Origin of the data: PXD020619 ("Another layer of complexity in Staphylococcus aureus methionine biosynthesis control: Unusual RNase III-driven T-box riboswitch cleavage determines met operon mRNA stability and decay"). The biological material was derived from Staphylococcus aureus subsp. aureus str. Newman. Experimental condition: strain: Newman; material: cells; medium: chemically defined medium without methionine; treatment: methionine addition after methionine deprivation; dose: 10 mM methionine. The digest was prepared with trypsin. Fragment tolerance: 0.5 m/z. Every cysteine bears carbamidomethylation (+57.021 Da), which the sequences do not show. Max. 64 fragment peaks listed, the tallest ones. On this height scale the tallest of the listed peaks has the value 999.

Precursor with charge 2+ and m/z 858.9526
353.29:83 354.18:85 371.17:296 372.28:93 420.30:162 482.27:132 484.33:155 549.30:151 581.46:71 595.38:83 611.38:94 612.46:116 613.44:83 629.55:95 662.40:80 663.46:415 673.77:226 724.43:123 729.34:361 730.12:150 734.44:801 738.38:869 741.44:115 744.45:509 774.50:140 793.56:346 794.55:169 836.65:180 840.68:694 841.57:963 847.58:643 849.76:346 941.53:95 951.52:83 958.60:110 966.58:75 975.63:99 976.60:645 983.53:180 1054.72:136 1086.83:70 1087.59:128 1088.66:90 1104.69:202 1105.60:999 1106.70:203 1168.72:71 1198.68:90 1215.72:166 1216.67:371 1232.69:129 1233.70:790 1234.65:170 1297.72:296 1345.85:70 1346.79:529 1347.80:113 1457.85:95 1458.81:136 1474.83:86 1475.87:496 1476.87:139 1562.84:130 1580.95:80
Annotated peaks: b3-H2O+ = 353.29, b3-NH3+ = 354.18, b3+ = 371.17, b3+ isotope = 372.28, y3+ = 420.30, b4+ = 484.33, y4+ = 549.30, b5-NH3+ = 595.38, b5+ = 612.46, y5+ = 663.46, b6-NH3+ = 724.43, y6+ = 734.44, y12++ = 738.38, b6+ = 741.44, y7+ = 847.58, p-H2O++ = 849.76, y8-H2O+ = 958.60, b8-NH3+ = 966.58, y8+ = 976.60, b8+ = 983.53, b9+ = 1054.72, y9-H2O+ = 1087.59, y9-H2O+ isotope = 1088.66, y9+ = 1105.60, y9+ isotope = 1106.70, b10+ = 1168.72, y10-H2O+ = 1215.72, y10-NH3+ = 1216.67, y10+ = 1233.70, y10+ isotope = 1234.65, b11+ = 1297.72, y11+ = 1346.79, y11+ isotope = 1347.80, y12-H2O+ = 1457.85, y12-NH3+ = 1458.81, y12+ = 1475.87, y12+ isotope = 1476.87, b13+ = 1562.84
Peptide candidates:
- LQELQEELANEK[Label:13C(6)15N(2)]EK[Label:13C(6)15N(2)], near certain, 99%
Theoretical neutral mass: 1715.8912 Da
Mass error: -0.3 ppm
Matched intensity: 67%
Bonds covered: 11 of 13
Protein: Chaperone protein ClpB (clpB, Q99VB5)
Protein's organism: Staphylococcus aureus
Neutral mass: 1715.891 Da
Order not shown by the fragments: L1-Q2, K12-E13